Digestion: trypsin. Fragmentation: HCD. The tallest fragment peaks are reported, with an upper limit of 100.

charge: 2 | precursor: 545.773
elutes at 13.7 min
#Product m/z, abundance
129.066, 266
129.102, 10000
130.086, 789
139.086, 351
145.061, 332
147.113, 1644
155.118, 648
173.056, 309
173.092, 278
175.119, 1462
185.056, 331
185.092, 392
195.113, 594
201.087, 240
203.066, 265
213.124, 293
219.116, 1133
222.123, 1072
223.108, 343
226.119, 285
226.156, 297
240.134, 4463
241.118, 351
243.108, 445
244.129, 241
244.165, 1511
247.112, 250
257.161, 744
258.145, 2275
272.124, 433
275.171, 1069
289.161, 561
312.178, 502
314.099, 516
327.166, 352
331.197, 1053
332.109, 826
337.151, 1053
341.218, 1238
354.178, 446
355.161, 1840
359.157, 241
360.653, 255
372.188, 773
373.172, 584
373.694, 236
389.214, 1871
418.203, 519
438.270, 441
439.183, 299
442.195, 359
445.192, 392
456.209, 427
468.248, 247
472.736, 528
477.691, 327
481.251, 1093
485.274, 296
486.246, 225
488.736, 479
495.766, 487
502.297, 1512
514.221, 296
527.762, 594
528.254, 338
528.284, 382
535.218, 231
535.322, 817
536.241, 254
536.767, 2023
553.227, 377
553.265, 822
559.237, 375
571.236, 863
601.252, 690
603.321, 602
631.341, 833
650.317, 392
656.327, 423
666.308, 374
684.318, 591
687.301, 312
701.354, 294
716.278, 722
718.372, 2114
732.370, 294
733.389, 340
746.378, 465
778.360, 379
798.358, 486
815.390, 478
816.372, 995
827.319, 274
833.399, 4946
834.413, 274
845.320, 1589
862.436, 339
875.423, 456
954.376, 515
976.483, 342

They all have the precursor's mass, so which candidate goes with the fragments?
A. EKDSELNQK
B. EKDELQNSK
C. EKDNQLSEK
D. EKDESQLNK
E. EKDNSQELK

Select A (EKDSELNQK). The counts of b and y ions that match are 11 for A, 7 for B, 7 for C, 8 for D and 6 for E.

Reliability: 0.99
Peak assignments: y1-18 (129.102), y1-17 (130.086), y1 (147.113), int(DS-18) (185.056), int(DS) (203.066), b2-18 (240.134), b2-17 (241.118), int(NQ) (243.108), int(KD) (244.129), y2-18 (257.161), b2 (258.145), y2 (275.171), int(DSE-18) (314.099), int(DSE) (332.109), b3-18 (355.161), y3-17 (372.188), b3 (373.172), y3 (389.214), b4-18 (442.195), int(DSEL) (445.192), y8-17(2+) (472.736), y8(2+) (481.251), y4-17 (485.274), y4 (502.297), precursor-18(2+) (536.767), b5-18 (571.236), y5 (631.341), b6-18 (684.318), y6 (718.372), b7-18 (798.358), y7-18 (815.390), b7 (816.372), y7 (833.399)